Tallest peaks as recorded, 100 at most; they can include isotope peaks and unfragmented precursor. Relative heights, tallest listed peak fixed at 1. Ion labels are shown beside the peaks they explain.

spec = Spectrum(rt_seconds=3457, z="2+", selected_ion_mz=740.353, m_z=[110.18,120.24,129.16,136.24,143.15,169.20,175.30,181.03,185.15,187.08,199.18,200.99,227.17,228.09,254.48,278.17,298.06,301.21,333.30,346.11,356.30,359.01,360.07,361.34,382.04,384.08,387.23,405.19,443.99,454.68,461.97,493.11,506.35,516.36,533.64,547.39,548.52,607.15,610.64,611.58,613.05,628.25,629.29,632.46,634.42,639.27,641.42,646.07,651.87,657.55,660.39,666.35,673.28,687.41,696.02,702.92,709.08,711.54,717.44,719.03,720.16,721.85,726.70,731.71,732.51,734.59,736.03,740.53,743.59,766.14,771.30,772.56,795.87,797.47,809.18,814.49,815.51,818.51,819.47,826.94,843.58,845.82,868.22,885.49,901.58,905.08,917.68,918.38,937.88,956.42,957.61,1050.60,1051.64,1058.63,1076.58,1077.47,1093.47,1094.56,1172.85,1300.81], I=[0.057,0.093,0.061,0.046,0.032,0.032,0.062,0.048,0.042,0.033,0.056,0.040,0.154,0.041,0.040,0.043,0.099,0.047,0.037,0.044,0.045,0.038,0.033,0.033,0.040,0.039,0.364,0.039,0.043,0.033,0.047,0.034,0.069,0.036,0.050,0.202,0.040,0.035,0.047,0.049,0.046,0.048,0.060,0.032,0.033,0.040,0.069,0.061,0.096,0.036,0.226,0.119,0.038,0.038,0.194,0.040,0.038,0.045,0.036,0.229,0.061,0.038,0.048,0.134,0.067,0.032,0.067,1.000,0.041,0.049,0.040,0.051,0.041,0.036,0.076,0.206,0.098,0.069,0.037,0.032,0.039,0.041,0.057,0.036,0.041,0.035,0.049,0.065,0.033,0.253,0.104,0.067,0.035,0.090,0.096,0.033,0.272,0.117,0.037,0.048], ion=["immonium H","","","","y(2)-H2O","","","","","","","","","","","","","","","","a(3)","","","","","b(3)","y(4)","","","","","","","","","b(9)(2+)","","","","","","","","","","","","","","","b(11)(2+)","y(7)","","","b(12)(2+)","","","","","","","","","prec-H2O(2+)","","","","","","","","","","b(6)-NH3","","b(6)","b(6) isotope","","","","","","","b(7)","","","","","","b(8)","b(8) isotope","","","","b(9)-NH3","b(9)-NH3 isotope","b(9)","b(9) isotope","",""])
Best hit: (+43.01)-ALREWDAAHPEAA - 70%; else anything else - 30%
Neutral mass: 1478.691 Da

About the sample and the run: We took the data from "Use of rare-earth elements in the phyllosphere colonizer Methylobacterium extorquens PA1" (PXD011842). Sample source (organism): Methylorubrum extorquens PA1. The sample: strain: PA1; material: bacterial cells. The digestion used trypsin. Fragmentation by HCD; spectra measured on Orbitrap Fusion. MS2 resolution: low (0.5 m/z tolerance).